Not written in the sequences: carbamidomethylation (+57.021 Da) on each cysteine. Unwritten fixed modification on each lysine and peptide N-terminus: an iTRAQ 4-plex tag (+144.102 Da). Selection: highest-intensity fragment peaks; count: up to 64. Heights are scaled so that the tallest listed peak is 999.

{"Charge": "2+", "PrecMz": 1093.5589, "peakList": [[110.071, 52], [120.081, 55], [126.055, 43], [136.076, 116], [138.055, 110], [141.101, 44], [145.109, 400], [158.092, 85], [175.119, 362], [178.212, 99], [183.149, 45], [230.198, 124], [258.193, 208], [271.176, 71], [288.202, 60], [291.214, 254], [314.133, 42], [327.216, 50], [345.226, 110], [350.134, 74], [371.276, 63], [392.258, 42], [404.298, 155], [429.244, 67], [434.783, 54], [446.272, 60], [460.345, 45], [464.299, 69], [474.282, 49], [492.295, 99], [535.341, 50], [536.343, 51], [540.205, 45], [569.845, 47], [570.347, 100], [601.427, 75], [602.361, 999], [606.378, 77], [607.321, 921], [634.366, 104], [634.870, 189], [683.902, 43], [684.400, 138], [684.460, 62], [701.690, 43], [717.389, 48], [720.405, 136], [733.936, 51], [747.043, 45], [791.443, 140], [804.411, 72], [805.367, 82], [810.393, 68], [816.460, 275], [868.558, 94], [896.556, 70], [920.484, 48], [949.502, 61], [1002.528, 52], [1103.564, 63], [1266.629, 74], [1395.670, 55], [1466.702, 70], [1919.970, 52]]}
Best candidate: ISFDLAEYTADVDGVGTLR
Match probability: 99%
Mods: only the fixed ones
Molecular formula: C94[13C]3H152N23[15N]O33
Calculated monoisotopic mass: 2185.1025 Da
Cleavages seen: 15 of 18
Protein: GDP-mannose 4,6 dehydratase (Gmds, Q8K0C9)
Taxon: Mus musculus
Measured neutral mass: 2185.103 Da
Residues whose order the peaks leave open: A10-D11, G14-V15, G16-T17
Peak identities: 602.36: y6, 607.32: b4, 145.11: cleaved tag, 175.12: y1, 816.46: y8, 258.19: b1, 791.44: b6, 720.41: b5, 230.20: a1, 136.08: immonium Y, 345.23: b2, 492.30: b3, 158.09: y1-NH3, 1266.63: y12, 350.13: internal SFD, 271.18: y2-NH3, 1466.70: y14, 464.30: a3, 429.24: y4-NH3, 1103.56: y11, 446.27: y4, 288.20: y2, 120.08: immonium F, 1395.67: y13, 1002.53: y10, 327.22: b2-H2O, 474.28: b3-H2O, 920.48: b7, 717.39: y7

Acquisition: Sample origin: Mus musculus. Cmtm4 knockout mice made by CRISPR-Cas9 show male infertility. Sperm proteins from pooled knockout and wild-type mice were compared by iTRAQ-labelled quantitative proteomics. Sample details: material: sperm; itraq mix: Cmtm4 knockout and wild type. Proteolytic enzyme: trypsin. The experiment used Q Exactive as its mass spectrometer.